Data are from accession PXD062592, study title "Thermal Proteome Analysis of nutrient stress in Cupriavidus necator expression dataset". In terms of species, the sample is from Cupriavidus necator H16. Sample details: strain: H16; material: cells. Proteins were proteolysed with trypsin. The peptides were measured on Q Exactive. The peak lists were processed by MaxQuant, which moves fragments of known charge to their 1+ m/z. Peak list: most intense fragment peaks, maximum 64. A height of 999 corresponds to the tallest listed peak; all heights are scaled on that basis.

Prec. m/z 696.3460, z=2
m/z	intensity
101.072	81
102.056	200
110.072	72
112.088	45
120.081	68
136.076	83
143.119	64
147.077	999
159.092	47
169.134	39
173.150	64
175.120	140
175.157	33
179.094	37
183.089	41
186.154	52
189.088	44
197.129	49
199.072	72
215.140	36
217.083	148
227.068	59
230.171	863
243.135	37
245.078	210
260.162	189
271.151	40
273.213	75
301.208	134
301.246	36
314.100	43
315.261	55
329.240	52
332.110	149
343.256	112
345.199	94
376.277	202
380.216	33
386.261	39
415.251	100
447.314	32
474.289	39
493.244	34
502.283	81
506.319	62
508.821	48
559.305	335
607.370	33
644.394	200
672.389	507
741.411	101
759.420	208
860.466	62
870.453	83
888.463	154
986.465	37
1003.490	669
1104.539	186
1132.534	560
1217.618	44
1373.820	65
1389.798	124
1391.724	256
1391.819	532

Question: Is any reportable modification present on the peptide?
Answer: Yes, record a TMT 6/10/11-plex tag on the N-terminus.

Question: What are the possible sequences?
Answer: (+229.16)-ANSGLSEDEIQ
ID confidence: secure

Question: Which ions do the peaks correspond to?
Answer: 101.072: imm Q | 102.056: imm E | 147.077: y1 | 189.088: int. SE-CO | 199.072: int. SE-H2O | 217.083: int. SE | 227.068: int. ED-H2O | 230.171: tag ion | 243.135: y2-NH3 | 245.078: int. ED | 260.162: y2 | 273.213: a1 | 301.208: b1 | 314.100: int. SED-H2O | 332.110: int. SED | 415.251: b2 | 474.289: a3 | 502.283: b3 | 559.305: b4 | 644.394: a5 | 672.389: b5 | 741.411: b6-H2O | 759.420: b6 | 860.466: a7 | 870.453: b7-H2O | 888.463: b7 | 986.465: b8-NH3 | 1003.490: b8 | 1104.539: a9 | 1132.534: b9